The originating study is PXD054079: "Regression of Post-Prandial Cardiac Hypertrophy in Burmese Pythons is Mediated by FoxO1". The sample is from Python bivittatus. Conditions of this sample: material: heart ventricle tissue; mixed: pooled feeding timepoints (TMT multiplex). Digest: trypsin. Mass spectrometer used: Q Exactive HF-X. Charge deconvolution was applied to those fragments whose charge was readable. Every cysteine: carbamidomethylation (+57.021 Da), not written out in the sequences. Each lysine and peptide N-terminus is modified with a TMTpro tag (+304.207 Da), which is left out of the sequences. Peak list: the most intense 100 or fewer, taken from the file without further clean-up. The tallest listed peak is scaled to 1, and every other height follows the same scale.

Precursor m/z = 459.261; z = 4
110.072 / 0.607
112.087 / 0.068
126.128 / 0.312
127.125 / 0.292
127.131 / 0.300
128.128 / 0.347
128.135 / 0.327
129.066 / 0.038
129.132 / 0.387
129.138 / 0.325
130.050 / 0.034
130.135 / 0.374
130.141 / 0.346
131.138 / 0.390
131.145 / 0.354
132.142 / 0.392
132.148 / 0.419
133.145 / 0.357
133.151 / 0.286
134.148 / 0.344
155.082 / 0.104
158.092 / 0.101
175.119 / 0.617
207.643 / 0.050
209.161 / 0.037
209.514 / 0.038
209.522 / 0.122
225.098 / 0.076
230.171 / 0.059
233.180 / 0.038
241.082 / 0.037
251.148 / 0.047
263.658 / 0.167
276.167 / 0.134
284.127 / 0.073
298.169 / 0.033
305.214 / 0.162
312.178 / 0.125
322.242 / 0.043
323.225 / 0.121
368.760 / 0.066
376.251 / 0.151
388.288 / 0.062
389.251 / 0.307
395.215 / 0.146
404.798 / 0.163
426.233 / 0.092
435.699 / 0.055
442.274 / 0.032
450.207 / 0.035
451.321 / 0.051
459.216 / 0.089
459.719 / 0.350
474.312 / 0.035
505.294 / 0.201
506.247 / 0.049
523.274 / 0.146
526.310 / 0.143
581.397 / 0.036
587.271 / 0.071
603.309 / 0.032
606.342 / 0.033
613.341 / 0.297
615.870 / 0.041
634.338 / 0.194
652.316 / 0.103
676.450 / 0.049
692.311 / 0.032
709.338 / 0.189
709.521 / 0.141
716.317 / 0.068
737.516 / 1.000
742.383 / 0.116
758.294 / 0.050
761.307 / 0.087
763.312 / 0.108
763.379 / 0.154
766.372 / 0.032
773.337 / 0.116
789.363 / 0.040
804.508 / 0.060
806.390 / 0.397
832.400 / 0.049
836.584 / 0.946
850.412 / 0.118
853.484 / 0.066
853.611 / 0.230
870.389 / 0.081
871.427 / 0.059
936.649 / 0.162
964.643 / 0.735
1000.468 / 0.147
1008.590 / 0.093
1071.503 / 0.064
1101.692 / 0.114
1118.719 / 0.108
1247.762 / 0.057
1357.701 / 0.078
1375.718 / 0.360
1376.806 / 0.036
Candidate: KVQPGEQM(ox)HR
P(correct): 0.99
Could also be: none
Modifications: oxidation on M8; Calculated mass: 1833.0176 Da; Share of listed intensity explained: 68%; From protein: Probable hydrolase PNKD (PNKD, A0A9F5N0L7); Residues: 39-48; Organism: Python bivittatus; Neutral mass: 1833.015 Da
Explained peaks: 737.516 [b1], 836.584 [b2], 964.643 [b3], 175.119 [y1], 110.072 [imm H], 132.148 [reporter], 806.390 [y7-64], 132.142 [reporter], 131.138 [reporter], 129.132 [reporter], 130.135 [reporter], 133.145 [reporter], 131.145 [reporter], 128.128 [reporter], 130.141 [reporter], 134.148 [reporter], 128.135 [reporter], 129.138 [reporter], 126.128 [reporter], 127.131 [reporter], 127.125 [reporter], 133.151 [reporter], 709.338 [y6-64], 936.649 [a3], 305.214 [tag ion], 523.274 [y4-64], 395.215 [y3-64], 709.521 [a1], 312.178 [y2], 773.337 [y6], 1101.692 [b5-17], 1118.719 [b5], 155.082 [internal-PG], 652.316 [y5-64], 158.092 [y1-17], 870.389 [y7], 587.271 [y4], 716.317 [y5], 112.087 [imm R-17], 1247.762 [b6], 435.699 [y7(2+)], 615.870 [b6-17(2+)], 474.312 [b3-17(2+)]